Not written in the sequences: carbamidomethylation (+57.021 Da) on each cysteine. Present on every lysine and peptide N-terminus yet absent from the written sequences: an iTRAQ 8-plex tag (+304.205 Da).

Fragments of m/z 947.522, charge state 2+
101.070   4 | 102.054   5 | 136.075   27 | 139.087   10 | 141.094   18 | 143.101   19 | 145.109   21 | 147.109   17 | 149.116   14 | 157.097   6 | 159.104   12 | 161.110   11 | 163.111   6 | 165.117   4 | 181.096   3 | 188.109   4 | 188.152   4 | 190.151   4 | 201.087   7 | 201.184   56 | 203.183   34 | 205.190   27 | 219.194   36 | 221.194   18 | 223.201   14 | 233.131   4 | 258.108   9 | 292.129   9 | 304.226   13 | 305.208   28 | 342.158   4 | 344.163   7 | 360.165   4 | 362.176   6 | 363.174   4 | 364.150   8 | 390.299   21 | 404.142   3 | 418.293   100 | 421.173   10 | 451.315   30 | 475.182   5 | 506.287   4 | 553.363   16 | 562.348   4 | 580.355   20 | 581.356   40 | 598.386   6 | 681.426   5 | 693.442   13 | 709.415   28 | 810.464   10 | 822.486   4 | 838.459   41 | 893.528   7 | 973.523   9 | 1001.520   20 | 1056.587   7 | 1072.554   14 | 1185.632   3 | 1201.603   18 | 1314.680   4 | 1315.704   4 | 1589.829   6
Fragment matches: immonium Q at 101.070 | immonium E at 102.054 | immonium Y at 136.075 | int AE at 201.087 | int QE at 258.108 | int YQ at 292.129 | int EYA at 364.150 | a1 at 390.299 | b1 at 418.293 | int YQE at 421.173 | y1 at 451.315 | a2 at 553.363 | y2-H2O at 562.348 | y2 at 580.355 | b2 at 581.356 | a3 at 681.426 | y3 at 693.442 | b3 at 709.415 | a4 at 810.464 | y4 at 822.486 | b4 at 838.459 | y5 at 893.528 | a5 at 973.523 | b5 at 1001.520 | y6 at 1056.587 | b6 at 1072.554 | y7 at 1185.632 | b7 at 1201.603 | b8 at 1314.680
Suggested sequence: LYQEYAEIEK (0.99)
Modified residues: only the fixed ones | Bond coverage: 9 of 9 | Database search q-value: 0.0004 | Source protein: Uncharacterized protein (PTTT1_LOCUS2329, A0A8J9SDG2) | Position in protein: 138-147 | Organism: Phaeodactylum tricornutum | Residues whose order the peaks leave open: none

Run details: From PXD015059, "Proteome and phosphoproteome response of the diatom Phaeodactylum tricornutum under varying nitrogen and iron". The sample was obtained from Phaeodactylum tricornutum. The protein sample was treated with trypsin for digestion. Data acquired on LTQ Orbitrap Velos.